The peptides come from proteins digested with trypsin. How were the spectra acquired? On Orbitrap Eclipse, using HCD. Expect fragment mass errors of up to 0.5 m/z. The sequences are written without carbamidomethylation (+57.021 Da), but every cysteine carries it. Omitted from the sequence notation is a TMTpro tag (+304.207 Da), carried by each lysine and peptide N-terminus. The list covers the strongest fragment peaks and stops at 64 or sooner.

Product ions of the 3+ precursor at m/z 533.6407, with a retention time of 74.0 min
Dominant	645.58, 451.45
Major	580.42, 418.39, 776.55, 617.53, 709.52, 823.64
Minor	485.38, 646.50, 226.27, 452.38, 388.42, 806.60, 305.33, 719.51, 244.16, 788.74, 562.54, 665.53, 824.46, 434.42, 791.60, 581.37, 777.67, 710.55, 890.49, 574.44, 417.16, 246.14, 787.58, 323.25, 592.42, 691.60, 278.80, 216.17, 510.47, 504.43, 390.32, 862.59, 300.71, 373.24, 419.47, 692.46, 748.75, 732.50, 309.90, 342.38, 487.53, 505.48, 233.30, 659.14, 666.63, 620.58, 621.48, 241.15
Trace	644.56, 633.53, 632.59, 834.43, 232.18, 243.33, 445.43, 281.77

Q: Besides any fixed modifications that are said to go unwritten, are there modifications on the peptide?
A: No modification to report.

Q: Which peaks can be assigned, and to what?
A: 451.45 y1, 226.27 y1²⁺, 580.42 y2, 709.52 y3, 823.64 y4, 418.39 b1, 645.58 b3, 776.55 b4, 434.42 y1-NH3, 562.54 y2-H2O, 504.43 a2, 617.53 a3, 419.47 b1 iso1, 452.38 y1 iso1, 581.37 y2 iso1, 646.50 b3 iso1, 710.55 y3 iso1, 777.67 b4 iso1, 824.46 y4 iso1

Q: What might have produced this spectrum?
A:
1) INIMNEEK 0.99

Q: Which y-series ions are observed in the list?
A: y1, y2, y3 and y4.

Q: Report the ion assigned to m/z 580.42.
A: m/z 580.42 is assigned as y2, that is, the last 2 residues (EK), charge 1+.

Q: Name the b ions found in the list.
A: b1, b3 and b4.

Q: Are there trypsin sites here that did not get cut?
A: None were missed.